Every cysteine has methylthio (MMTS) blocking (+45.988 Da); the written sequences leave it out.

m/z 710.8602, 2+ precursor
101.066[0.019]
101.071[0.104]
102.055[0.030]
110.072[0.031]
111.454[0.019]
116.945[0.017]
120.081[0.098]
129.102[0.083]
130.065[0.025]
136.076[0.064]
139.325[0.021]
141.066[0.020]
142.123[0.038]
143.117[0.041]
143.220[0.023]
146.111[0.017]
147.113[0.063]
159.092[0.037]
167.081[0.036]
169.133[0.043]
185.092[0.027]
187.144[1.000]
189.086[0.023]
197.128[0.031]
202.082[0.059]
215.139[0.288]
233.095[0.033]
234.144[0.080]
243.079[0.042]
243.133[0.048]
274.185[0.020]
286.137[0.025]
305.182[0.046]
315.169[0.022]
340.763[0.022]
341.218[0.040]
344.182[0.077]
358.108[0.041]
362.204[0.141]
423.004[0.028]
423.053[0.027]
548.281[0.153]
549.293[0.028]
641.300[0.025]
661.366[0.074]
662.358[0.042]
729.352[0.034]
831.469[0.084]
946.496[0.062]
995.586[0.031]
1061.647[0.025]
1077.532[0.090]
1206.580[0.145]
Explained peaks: 102.06 [Imm-E] | 129.10 [y_1-H2O] | 147.11 [y_1] | 159.09 [Imm-W] | 187.14 [a_2] | 197.13 [b_2-H2O] | 215.14 [b_2] | 234.14 [y_2] | 243.13 [IE internal] | 286.14 [DGL internal] | 305.18 [y_3] | 344.18 [b_3] | 362.20 [y_4] | 548.28 [y_5] | 661.37 [y_6] | 831.47 [y_8] | 946.50 [y_9] | 1077.53 [y_10] | 1206.58 [y_11]
Match: TIEMDGLLWGASK
Est. probability: 99%
Modified residues: none; Elemental formula: C63H101N15O20S; Calculated mass: 1419.7068 Da; Precursor mass error: -0.7 ppm; Bonds covered: 10 of 12; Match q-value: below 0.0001; Organism: Diaphorina citri; Observed mass: 1419.706 Da

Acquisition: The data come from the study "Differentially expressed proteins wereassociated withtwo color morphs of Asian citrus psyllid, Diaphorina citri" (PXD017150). organism=Diaphorina citri. Proteins were digested with trypsin. Mass spectrometer: Q Exactive.